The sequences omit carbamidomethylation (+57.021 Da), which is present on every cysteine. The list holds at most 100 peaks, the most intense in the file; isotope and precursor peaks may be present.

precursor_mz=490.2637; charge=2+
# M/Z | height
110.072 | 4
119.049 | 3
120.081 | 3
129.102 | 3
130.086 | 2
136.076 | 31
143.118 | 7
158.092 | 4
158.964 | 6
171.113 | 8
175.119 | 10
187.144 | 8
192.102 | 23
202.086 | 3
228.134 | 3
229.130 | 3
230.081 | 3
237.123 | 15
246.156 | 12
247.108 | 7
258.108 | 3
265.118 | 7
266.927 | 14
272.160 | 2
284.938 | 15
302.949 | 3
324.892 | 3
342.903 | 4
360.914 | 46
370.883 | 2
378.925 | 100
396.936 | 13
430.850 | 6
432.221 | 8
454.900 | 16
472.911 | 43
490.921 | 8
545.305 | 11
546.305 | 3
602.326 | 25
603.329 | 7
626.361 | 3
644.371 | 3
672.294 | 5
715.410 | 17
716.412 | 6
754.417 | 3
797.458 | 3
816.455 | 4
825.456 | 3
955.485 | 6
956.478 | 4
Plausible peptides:
* YTIGLGQ(deam)AR (firm, 98%)
PTMs: deamidation on Q7
Calculated mass: 978.5134 Da
Mass error: -0.6 ppm
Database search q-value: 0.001
From protein: Hydroxymethylglutaryl-CoA synthase, cytoplasmic (Hmgcs1, P17425)
Location: 47-55
Precursor neutral mass: 978.513 Da
Order not fixed by the main ion series: G6-Q7
Identified fragments:
y1+: 175.119
y2+: 246.156
y4+: 432.221
y5+: 545.305
y6+: 602.326
y7+: 715.410
y8+: 816.455
b2+: 265.118
y1-NH3+: 158.092
y2-NH3+: 229.130
b2-H2O+: 247.108
a2+: 237.123
GLG internal: 228.134
GQ(deam)A internal: 258.108
TIG internal: 272.160
Y immonium: 136.076
y5+ isotope: 546.305
y6+ isotope: 603.329
y7+ isotope: 716.412

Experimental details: The sample under study is from Rattus norvegicus. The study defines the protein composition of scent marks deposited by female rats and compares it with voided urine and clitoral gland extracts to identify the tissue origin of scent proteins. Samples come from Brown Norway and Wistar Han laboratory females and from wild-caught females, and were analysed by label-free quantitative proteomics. Cleaved with trypsin.